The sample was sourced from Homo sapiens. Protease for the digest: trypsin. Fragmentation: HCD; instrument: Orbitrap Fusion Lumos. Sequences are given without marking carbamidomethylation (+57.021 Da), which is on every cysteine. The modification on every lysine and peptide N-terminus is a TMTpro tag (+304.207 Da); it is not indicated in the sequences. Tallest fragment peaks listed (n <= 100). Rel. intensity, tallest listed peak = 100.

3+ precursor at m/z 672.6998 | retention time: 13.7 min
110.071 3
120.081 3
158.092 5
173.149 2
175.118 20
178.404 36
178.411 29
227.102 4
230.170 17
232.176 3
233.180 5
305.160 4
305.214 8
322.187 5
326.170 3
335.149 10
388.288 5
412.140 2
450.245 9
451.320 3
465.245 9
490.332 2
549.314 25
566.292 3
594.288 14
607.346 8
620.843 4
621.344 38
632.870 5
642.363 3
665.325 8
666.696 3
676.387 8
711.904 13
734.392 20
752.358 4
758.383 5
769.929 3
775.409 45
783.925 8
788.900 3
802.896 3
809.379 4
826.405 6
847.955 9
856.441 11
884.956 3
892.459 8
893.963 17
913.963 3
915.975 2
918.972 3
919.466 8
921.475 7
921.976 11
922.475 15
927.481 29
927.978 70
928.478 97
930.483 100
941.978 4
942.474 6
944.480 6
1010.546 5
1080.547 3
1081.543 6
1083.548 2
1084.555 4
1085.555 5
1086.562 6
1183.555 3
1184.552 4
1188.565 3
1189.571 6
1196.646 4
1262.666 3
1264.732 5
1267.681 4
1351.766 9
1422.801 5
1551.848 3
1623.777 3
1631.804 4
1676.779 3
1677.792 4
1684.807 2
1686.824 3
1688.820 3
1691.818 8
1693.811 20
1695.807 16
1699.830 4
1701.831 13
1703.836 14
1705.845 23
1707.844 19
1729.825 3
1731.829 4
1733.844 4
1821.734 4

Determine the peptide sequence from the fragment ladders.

The precursor has m/z 672.6998 and charge 3+, which gives a neutral mass of 2015.078 Da.

With water plus a proton (19.018) as the starting point, the y ladder from the C-terminus reads:
y1 175.118: +156.100 = R
y2 322.187: +147.069 = F
y3 450.245: +128.058 = Q
y4 549.314: +99.069 = V
y6 775.409: +226.095 = possibly E + P (order not shown)
y8 1264.732: +489.323 = possibly G + K(+304.21) (order not shown)
y9 1351.766: +87.034 = S
y10 1422.801: +71.035 = A
y11 1551.848: +129.047 = E
Interval from the last y ion to the full peptide (MH+): 464.24 = C(+57.02) with the terminal +304.21

From the N-terminus, the b series, with one proton (1.007) as its origin:
b1 465.245: +464.238 = C(+57.02) with the terminal +304.21
b2 594.288: +129.043 = E
b3 665.325: +71.037 = A
b4 752.358: +87.033 = S
b5 809.379: +57.021 = G

b 809.379 plus y 775.409 differs from the neutral mass plus two protons by 432.30 = K(+304.21)

These steps get as far as CEASGK<226.095>VQFR, leaving the gaps open.

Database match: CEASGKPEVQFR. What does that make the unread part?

The gap of 226.095 is PE, calculated 226.095.
Total: 2015.076 Da calculated, 2015.078 Da from the precursor.

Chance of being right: 99%
Peak labels:
imm. F 120.081
y1-17 158.092
y1 175.118
y2-17 305.160
tag ion 305.214
y2 322.187
int. PEV 326.170
y3 450.245
b1 465.245
y4 549.314
a2 566.292
b2 594.288
b6^2 621.344
y8^2 632.870
b3 665.325
prec-18^3 666.696
y9^2 676.387
y10^2 711.904
b8^2 734.392
b4 752.358
y6-17 758.383
y6 775.409
b9^2 783.925
b5 809.379
b10^2 847.955
y8 1264.732
y9 1351.766
y10 1422.801
y11 1551.848